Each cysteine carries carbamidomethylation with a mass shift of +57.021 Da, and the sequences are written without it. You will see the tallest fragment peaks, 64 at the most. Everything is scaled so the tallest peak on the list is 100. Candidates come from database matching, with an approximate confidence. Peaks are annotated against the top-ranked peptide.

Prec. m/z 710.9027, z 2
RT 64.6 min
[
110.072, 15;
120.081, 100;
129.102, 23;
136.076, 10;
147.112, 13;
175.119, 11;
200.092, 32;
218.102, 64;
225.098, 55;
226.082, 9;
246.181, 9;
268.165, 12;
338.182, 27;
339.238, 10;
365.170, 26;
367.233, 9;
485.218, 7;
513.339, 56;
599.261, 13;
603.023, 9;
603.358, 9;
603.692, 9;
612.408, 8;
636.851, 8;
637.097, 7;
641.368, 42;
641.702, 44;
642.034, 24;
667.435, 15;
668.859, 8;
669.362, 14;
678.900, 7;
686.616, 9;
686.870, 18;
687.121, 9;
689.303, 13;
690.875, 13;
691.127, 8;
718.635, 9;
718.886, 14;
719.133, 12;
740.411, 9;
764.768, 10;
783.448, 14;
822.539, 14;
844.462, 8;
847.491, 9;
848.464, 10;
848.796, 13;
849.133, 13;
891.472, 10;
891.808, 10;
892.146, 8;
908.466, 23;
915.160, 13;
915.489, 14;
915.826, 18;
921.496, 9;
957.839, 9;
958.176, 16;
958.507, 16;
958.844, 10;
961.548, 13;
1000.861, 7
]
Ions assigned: 110.07 H immonium, 129.10 y1-H2O, 147.11 y1, 225.10 b2, 246.18 y2, 268.17 internal-PGL, 338.18 b3, 367.23 internal-IVPG, 485.22 b4, 513.34 y5, 599.26 b5, 612.41 y6, 678.90 p-CH4SO++, 822.54 y8, 844.46 b8-CH4SO, 908.47 b8
Possible identities:
- SHLM(ox)NPIVPGLVK [99%]
Modified residues: oxidation on M4
Elemental formula: C64H109N17O17S
Calculated monoisotopic mass: 1419.7908 Da
Cleavages seen: 8 of 12
Neutral mass: 1419.791 Da
Residues the ladder does not order: S1-H2, P6-I7, P9-L11

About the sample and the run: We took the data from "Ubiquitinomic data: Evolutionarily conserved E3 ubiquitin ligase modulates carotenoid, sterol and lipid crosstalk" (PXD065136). The analysed material came from Phaffia rhodozyma. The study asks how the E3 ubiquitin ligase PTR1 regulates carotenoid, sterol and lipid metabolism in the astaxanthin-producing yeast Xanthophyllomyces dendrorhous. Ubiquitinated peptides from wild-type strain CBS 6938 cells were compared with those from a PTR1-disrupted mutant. Sample details: strain: CBS 6938; genotype: wild type; material: cells; time: 12 h culture; extract: K-ε-GG ubiquitin remnant peptide enrichment. Proteins were digested with trypsin. Fragmentation was carried out by HCD, with Q Exactive HF-X as the instrument.